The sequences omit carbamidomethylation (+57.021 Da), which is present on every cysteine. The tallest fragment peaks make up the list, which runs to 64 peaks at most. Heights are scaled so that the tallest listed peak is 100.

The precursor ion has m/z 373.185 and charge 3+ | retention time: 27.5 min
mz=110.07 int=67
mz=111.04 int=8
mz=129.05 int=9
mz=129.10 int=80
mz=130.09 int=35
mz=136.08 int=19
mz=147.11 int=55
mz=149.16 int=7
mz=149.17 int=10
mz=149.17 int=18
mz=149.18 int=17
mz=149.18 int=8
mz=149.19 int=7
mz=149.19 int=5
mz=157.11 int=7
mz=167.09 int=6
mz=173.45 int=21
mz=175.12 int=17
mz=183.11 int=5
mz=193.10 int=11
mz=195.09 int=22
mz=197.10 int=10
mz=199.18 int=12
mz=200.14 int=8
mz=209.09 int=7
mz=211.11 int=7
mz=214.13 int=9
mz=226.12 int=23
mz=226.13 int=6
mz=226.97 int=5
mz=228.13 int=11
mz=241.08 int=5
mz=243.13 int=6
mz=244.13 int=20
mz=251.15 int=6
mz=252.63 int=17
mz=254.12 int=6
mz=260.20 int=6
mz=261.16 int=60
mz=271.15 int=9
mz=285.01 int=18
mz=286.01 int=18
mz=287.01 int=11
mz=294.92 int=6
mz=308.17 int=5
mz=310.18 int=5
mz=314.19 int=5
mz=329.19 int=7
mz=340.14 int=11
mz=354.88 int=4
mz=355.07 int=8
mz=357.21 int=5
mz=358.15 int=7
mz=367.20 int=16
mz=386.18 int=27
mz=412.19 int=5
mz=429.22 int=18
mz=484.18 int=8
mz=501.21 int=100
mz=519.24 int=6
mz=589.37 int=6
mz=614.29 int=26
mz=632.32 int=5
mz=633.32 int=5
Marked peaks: 147.11 (y1 +K); 310.18 (y2 +Y); 367.20 (y3 +G); 252.63 (y4²⁺ +H); 271.15 (b2 +RN); 386.18 (b3 +D); 501.21 (b4 +D); 614.29 (b5 +I); 129.10 (y1-H2O); 130.09 (y1-NH3); 254.12 (b2-NH3); 484.18 (b4-NH3); 308.17 (int(IHG)); 358.15 (int(HGY)); 110.07 (immonium H); 136.08 (immonium Y)
Proposed sequence: RNDDIHGYK 0.99
Elemental formula: C47H72N16O16 | Theoretical neutral mass: 1116.5312 Da | Bond coverage: 7 of 8 | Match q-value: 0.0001 | Species: Fusobacterium nucleatum | Residues the ladder does not order: R1-N2

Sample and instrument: Sample species: Fusobacterium nucleatum subsp. nucleatum ATCC 23726. Sample conditions: strain: ATCC 23726; material: cells; genome: NZ_CP028109.1. Protease used: trypsin. Fragment spectra were generated by HCD and measured on Orbitrap Fusion.